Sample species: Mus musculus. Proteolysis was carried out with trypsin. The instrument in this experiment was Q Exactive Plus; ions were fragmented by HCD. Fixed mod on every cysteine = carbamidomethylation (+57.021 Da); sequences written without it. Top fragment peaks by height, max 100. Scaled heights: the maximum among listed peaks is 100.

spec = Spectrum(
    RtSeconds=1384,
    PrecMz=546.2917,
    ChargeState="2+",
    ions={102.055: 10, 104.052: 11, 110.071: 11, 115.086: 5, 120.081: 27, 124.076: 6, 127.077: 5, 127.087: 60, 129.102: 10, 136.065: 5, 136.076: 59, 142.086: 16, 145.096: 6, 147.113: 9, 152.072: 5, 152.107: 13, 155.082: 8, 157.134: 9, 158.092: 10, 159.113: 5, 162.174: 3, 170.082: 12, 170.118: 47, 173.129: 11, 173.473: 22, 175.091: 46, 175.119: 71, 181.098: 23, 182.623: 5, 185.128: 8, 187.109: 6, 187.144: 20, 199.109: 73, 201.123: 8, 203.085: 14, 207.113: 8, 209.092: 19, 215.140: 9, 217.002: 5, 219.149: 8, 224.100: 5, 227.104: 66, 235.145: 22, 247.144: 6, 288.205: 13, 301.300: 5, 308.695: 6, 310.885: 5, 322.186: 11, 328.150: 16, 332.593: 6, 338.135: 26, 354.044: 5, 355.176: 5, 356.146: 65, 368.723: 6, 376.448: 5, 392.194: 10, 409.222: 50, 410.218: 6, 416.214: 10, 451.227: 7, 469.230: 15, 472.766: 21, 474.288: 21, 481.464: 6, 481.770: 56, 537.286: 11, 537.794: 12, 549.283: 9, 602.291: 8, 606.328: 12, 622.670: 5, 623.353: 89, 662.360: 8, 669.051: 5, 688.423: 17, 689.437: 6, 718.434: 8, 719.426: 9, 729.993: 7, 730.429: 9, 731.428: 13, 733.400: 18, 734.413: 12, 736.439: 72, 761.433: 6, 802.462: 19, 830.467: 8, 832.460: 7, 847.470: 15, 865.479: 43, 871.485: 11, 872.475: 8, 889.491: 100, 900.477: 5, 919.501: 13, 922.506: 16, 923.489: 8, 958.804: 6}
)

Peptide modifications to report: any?
Yes. Modification(s): hydroxyisobutyrylation on K5.

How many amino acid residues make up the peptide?
A total of 8 residues.

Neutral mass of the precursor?
1090.569 Da, calculated as (m/z − 1.00728) × 2.

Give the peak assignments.
- 175.119: y1
- 288.205: y2
- 474.288: y3
- 688.423: y4
- 802.462: y5
- 889.491: y6
- 203.085: b2
- 158.092: y1-NH3
- 871.485: y6-H2O
- 872.475: y6-NH3
- 175.091: a2
- 537.286: parent-H2O++
- 104.052: immonium M

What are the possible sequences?
AMSNK[hydroxyisobutyryl]WIR (prob. 90%)

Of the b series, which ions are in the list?
b2.

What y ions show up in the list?
y1, y2, y3, y4, y5 and y6.

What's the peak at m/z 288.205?
The peak at m/z 288.205 is y2: the last 2 residues (IR), charge 1+.

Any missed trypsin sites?
No, none.